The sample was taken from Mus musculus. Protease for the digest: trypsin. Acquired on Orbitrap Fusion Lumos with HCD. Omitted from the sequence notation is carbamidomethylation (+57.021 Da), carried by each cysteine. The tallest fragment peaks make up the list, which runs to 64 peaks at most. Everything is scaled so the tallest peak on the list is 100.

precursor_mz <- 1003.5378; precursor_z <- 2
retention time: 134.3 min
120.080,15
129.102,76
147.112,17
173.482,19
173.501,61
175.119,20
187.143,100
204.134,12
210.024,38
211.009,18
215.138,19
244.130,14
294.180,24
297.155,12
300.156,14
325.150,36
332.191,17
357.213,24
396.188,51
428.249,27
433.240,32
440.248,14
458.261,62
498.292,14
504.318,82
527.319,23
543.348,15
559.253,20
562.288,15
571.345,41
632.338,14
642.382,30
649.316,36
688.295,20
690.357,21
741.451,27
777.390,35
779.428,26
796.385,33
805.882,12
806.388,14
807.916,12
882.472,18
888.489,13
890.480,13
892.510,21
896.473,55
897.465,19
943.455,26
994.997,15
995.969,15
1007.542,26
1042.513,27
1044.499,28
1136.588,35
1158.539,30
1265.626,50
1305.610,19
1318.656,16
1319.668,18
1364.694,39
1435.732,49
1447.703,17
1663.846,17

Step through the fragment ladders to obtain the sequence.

Precursor m/z 1003.5378, charge 2+, neutral mass 2005.061 Da.

y series, read from the C-terminus, starting from water plus a proton (19.018):
y1 147.112: +128.094 = K
y2 294.180: +147.068 = F
y4 504.318: +210.138 = tentatively L/I + P, order unknown
y 779.428: +275.110 = tentatively F + Q, or M(+15.99) + Q, order unknown
y 892.510: +113.082 = L/I
y 1007.542: +115.032 = D
y 1136.588: +129.046 = E
y 1265.626: +129.038 = E
y 1364.694: +99.068 = V
y 1435.732: +71.038 = A
y 1663.846: +228.114 = tentatively D + L/I, or E + V, order unknown
From the final y ion to the full peptide (MH+): 342.22 = a gap, left open

b ions, from the N-terminus, starting at a proton (1.007):
b2 215.138: +214.131 = tentatively L/I + T, order unknown
b4 458.261: +243.123 = tentatively D + K, or R + S, order unknown
b5 571.345: +113.084 = L/I
b6 642.382: +71.037 = A
b7 741.451: +99.069 = V

From b 215.138, y 1663.846 and the neutral mass: 128.09 = K
From b 458.261, y 1663.846 and the neutral mass: 115.03 = D

Putting the steps together: [214.131]KDLAVEEDL[275.110][210.138]FK. This is not a full sequence. Read L as L or I.

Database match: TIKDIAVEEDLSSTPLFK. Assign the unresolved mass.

Gap 214.131 -> TI (214.132)
Gap 275.110 -> SST (275.112)
Gap 210.138 -> PL (210.137)
The peptide's calculated mass is 2005.062 Da.

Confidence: 99%
Ion assignments: 147.112: y1, 294.180: y2, 504.318: y4, 779.428: y7, 892.510: y8, 1007.542: y9, 1136.588: y10, 1265.626: y11, 1364.694: y12, 1435.732: y13, 1663.846: y15, 896.473: y16²⁺, 215.138: b2, 458.261: b4, 571.345: b5, 642.382: b6, 741.451: b7, 129.102: y1-H2O, 440.248: b4-H2O, 187.143: a2, 543.348: a5, 244.130: internal-KD, 300.156: internal-DIA, 357.213: internal-IKD, 428.249: internal-KDIA, 120.080: imm. F